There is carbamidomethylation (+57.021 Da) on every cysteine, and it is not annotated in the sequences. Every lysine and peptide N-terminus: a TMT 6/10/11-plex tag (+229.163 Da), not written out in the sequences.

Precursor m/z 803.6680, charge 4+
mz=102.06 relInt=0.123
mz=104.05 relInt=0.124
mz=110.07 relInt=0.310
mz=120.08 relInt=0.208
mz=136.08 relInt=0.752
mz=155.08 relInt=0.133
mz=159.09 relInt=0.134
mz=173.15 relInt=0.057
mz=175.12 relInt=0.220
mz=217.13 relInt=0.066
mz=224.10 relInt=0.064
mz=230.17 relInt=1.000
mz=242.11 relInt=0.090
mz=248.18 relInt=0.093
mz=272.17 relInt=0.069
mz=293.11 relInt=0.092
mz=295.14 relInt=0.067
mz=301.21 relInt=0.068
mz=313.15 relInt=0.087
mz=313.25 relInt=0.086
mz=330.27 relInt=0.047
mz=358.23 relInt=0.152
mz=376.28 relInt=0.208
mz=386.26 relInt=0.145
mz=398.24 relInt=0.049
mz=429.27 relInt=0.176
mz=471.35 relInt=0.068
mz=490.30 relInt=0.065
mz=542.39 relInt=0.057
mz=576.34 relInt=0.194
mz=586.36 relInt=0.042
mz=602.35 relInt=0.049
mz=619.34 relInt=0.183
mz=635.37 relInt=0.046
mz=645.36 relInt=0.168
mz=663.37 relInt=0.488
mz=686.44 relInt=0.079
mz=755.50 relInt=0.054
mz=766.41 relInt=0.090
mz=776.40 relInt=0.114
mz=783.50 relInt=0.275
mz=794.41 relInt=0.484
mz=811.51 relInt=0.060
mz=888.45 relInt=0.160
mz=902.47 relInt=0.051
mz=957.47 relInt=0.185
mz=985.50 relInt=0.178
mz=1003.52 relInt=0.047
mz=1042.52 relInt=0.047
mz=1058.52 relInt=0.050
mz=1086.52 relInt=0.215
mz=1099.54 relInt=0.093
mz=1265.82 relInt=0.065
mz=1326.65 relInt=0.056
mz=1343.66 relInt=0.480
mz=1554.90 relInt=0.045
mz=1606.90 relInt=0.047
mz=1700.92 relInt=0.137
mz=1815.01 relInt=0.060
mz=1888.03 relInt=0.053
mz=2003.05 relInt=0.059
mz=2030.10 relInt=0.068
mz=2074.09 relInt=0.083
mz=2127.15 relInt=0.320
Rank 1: QAFSMYEPGSALKPFGGPPGDELTTR 99%
Mods: only the fixed ones
Calculated monoisotopic mass: 3210.6425 Da
Backbone bonds with an ion: 16 of 25
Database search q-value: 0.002
Measured neutral mass: 3210.643 Da
Matched peaks: 102.06 is imm. E, 104.05 is imm. M, 120.08 is imm. F, 136.08 is imm. Y, 155.08 is int. PG, 175.12 is y1, 224.10 is int. PGS-H2O, 230.17 is whole tag, 242.11 is int. PGS, 293.11 is int. YE, 313.15 is int. PGSA, 358.23 is b1, 429.27 is b2, 471.35 is int. LK, 490.30 is y4, 542.39 is int. ALK, 576.34 is b3, 619.34 is y5, 635.37 is a4, 645.36 is b4-H2O, 663.37 is b4, 766.41 is a5, 776.40 is b5-H2O, 783.50 is int. PGSALK, 794.41 is b5, 888.45 is y8, 957.47 is b6, 985.50 is y9, 1042.52 is y10, 1058.52 is a7, 1086.52 is b7, 1099.54 is y11, 1326.65 is y13-NH3, 1343.66 is y13, 1700.92 is y14

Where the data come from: The analysed material came from Homo sapiens. The digest was prepared with trypsin. Tandem mass spectra were obtained on Q Exactive HF-X. Where isotope peaks gave a fragment's charge, it was converted to its singly charged m/z.